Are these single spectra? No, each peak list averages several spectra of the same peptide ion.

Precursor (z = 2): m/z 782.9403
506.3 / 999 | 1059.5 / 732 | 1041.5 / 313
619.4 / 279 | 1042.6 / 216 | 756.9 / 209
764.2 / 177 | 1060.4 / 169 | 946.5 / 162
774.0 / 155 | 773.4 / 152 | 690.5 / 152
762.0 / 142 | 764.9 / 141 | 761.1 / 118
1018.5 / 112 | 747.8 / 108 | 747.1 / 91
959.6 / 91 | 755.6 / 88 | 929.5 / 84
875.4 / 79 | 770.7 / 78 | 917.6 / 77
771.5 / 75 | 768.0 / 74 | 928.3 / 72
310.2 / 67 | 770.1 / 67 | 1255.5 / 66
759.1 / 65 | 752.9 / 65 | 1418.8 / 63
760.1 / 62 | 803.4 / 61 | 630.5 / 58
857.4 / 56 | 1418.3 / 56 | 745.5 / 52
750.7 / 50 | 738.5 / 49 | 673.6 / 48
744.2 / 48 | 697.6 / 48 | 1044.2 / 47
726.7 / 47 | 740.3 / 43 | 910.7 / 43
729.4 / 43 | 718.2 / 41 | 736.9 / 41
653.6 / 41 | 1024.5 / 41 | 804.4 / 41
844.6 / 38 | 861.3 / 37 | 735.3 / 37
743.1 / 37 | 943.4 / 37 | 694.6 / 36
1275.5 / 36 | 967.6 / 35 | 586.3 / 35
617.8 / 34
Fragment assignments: 310.2 (y2); 506.3 (y4); 619.4 (y5); 690.5 (y6); 745.5 (b8-NH3); 747.8 (y14^2+); 774.0 (precursor-H2O^2+); 803.4 (y7); 804.4 (y7 isotope); 857.4 (b9-H2O); 875.4 (b9); 917.6 (y8); 929.5 (b10-NH3); 946.5 (b10); 1018.5 (y9); 1041.5 (b11-H2O); 1059.5 (b11); 1060.4 (b11 isotope); 1418.8 (b14)
Proposed sequence: AFASGLTNLALPVYK
Conf.: high, 99%
Runners-up: -
PTMs: none
Chemical formula: C74H117N17O20
Theoretical neutral mass: 1563.8661 Da
Intensity explained: 54%
Cleavages seen: 9 of 14
Residues the ladder does not order: F2-L6, P12-V13

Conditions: Material from Schizosaccharomyces pombe was analysed. Fragmentation: CID. MS2 resolution: low (0.5 m/z tolerance).